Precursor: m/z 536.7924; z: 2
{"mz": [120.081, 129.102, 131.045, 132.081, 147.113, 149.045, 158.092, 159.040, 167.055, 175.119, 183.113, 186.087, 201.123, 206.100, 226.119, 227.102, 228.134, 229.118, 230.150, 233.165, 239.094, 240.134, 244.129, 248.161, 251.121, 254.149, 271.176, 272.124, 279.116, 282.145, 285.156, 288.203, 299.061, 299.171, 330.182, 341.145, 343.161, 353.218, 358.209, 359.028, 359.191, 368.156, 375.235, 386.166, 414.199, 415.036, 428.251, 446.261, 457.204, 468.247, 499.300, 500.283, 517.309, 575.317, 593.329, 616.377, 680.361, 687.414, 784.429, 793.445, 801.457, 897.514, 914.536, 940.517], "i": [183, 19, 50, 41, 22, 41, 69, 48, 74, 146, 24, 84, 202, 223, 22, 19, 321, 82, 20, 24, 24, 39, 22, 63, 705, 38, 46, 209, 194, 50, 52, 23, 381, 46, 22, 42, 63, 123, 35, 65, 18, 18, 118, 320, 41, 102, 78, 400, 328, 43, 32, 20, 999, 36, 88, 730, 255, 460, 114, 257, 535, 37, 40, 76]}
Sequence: [+43.0058]-DINAVAASLR, good, 90%
Mods: carbamylation on the N-terminus | Precursor error: +2.8 ppm | Matched intensity: 56% | Bond coverage: 8 of 9 | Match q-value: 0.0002 | Source protein: eIF5-mimic protein 2 (BZW1, Q7L1Q6) | Residues: 198-207 | Species: Homo sapiens | Order taken from the database: none
Assigned peaks:
| m/z | ion |
|---|---|
| 131.045 | a_1 |
| 158.092 | y_1-NH3 |
| 159.040 | b_1 |
| 175.119 | y_1 |
| 183.113 | int(SL-H2O) |
| 186.087 | int(NA) |
| 201.123 | int(SL) |
| 228.134 | int(IN) |
| 244.129 | a_2 |
| 271.176 | y_2-NH3 |
| 272.124 | b_2 |
| 285.156 | int(NAV) |
| 288.203 | y_2 |
| 299.171 | int(INA) |
| 358.209 | y_3-NH3 |
| 368.156 | b_3-H2O |
| 375.235 | y_3 |
| 386.166 | b_3 |
| 457.204 | b_4 |
| 499.300 | y_5-H2O |
| 500.283 | y_5-NH3 |
| 517.309 | y_5 |
| 616.377 | y_6 |
| 687.414 | y_7 |
| 784.429 | y_8-NH3 |
| 801.457 | y_8 |
| 897.514 | y_9-NH3 |
| 914.536 | y_9 |

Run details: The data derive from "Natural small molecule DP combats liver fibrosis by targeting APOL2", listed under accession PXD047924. Origin (species): Homo sapiens. Sample details: strain: LX-2; material: hepatic stellate cells (live-cell labeling); comparison: 20 µM DP-PT probe versus 20 µM DP-PT probe plus 100 µM DP. Digestion enzyme: trypsin. Data were collected with HCD fragmentation on Q Exactive.